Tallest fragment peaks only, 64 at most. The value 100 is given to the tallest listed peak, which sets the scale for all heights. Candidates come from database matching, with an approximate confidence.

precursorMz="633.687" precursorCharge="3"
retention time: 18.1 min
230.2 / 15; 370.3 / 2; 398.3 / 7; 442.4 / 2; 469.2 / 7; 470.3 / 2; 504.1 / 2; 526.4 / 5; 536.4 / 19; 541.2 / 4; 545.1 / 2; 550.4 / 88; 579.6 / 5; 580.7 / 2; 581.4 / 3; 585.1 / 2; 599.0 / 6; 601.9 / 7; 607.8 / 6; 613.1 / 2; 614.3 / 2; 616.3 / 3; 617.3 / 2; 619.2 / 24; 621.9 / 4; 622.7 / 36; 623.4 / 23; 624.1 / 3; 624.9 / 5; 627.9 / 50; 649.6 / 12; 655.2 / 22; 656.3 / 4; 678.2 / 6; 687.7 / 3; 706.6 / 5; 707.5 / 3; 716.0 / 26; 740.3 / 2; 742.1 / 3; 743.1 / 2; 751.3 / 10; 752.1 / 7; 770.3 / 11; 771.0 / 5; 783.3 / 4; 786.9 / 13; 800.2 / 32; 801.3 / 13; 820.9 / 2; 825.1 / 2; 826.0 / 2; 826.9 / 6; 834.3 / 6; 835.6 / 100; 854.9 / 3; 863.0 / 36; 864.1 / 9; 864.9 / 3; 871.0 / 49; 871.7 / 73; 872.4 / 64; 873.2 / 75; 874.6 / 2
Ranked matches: {"(tmt)-PAAGESK(tmt)PTGGQQGR": 0.99}
Mods: a TMT 6/10/11-plex tag on the N-terminus and a TMT 6/10/11-plex tag on K7 | Chemical formula: C74[13C]8H137N23[15N]2O26 | Monoisotopic mass: 1898.0376 Da | Explained intensity: 40% | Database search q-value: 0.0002 | Protein: RNA polymerase II-associated protein 3 (Rpap3, Q9D706) | Protein's organism: Mus musculus | Order taken from the database: G4-E5, S6-K7, P8-T9, G11-Q12
Fragment annotation:
- 550.4: b7²⁺
- 627.9: parent-H2O³⁺
- 863.0: b14²⁺
- 622.7: y10²⁺
- 800.2: y8
- 716.0: y12²⁺
- 655.2: b5
- 801.3: y8 M+1
- 786.9: y14²⁺
- 649.6: b9²⁺
- 770.3: b12²⁺
- 751.3: y13²⁺
- 398.3: b2
- 469.2: b3
- 834.3: b13²⁺
- 656.3: b5 M+1
- 545.1: y5
- 470.3: b3 M+1

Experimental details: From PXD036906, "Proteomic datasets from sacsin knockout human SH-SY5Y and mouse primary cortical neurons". The analysed material came from Mus musculus. Enzymatic digestion was performed using trypsin. Fragment ions were generated by CID. The fragment scans are low resolution (about ±0.5 m/z).